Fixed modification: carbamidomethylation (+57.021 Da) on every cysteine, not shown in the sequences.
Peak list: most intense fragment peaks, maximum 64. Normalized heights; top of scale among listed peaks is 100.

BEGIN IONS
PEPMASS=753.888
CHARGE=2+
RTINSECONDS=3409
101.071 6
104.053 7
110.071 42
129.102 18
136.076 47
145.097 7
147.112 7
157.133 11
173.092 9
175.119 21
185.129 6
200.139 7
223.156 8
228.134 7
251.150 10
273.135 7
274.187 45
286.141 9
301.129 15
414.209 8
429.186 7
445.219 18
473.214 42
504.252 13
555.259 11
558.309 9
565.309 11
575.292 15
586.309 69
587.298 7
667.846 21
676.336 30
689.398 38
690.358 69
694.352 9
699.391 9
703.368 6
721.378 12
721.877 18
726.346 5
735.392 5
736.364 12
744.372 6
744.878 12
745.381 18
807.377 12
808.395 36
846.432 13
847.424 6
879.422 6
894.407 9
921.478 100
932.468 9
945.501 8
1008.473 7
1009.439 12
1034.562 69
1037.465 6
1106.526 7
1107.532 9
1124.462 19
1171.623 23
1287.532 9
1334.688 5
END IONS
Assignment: TAYHILNEYVQR
Conf.: 99%
Also possible: none close
Calculated monoisotopic mass: 1505.7627 Da
Matched intensity: 50%
Bond coverage: 9 of 11
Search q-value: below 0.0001
Neutral mass: 1505.761 Da
Interpreted peaks:
| m/z | ion |
|---|---|
| 921.478 | y7+ |
| 1034.562 | y8+ |
| 136.076 | imm(Y) |
| 473.214 | b4+ |
| 110.071 | imm(H) |
| 808.395 | y6+ |
| 676.336 | y5-H2O+ |
| 1171.623 | y9+ |
| 667.846 | y10++ |
| 175.119 | y1+ |
| 445.219 | a4+ |
| 745.381 | precursor-NH3++ |
| 301.129 | internal YH |
| 744.878 | precursor-H2O++ |
| 565.309 | y4+ |
| 251.150 | internal HI |
| 173.092 | b2+ |
| 694.352 | y5+ |
| 223.156 | internal HI-CO |
| 145.097 | a2+ |
| 273.135 | internal YH-CO |
| 101.071 | imm(Q) |
| 703.368 | y11++ |
| 1334.688 | y10+ |
Apparently also in the isolation window: QVEGVGYNQYDDSMTASQNR/3 at m/z 754.66, with b2+ 228.134, y4+ 504.252, y5+ 575.292, y7+ 807.377, y8+ 894.407, y9+ 1009.439, y10+ 1124.462, y11+ 1287.532

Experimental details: Cleavage enzyme: trypsin. The instrument was Orbitrap Exploris 480, and the fragmentation method was HCD.